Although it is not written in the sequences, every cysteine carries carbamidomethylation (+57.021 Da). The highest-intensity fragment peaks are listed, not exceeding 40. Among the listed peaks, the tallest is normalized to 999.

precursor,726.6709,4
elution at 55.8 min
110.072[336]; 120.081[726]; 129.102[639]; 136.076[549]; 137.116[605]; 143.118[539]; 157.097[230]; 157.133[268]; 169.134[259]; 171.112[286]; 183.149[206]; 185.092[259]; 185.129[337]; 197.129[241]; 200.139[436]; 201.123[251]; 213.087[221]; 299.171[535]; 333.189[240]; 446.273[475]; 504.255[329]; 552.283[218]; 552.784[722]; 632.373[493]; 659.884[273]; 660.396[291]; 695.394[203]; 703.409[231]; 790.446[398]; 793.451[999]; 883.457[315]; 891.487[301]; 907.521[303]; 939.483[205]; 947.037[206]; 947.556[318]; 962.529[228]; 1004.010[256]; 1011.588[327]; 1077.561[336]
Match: IANILKDKDPPIPVAKIDATSASVLASR, 90%
PTMs: none
Chemical formula: C129H223N35O40
Calculated mass: 2902.6492 Da
Share of listed intensity explained: 55%
Protein: Protein disulfide-isomerase A4 (PDIA4, P13667)
Position in protein: 104-131
Taxon: Homo sapiens
Precursor neutral mass: 2902.654 Da
Ions assigned: 143.12 = internal VA-CO, 157.13 = a2, 169.13 = internal PV-CO, 171.11 = internal VA, 185.09 = internal DP-CO, 185.13 = b2, 197.13 = internal PV, 200.14 = internal AK, 213.09 = internal DP, 299.17 = b3, 333.19 = y3, 446.27 = y4, 632.37 = y6, 659.88 = b12^2, 695.39 = y14^2, 703.41 = y7, 790.45 = y8, 793.45 = y16^2, 891.49 = y9, 947.04 = y19^2, 962.53 = y10, 1011.59 = b9, 1077.56 = y11

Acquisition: The sample originates from Homo sapiens. Conditions of this sample: strain: MCF-7; material: cell lysate; method: SILAC, Q Exactive; silac pair: MCF-7 vs MCF-7 control. Digest: trypsin. Fragmentation | HCD.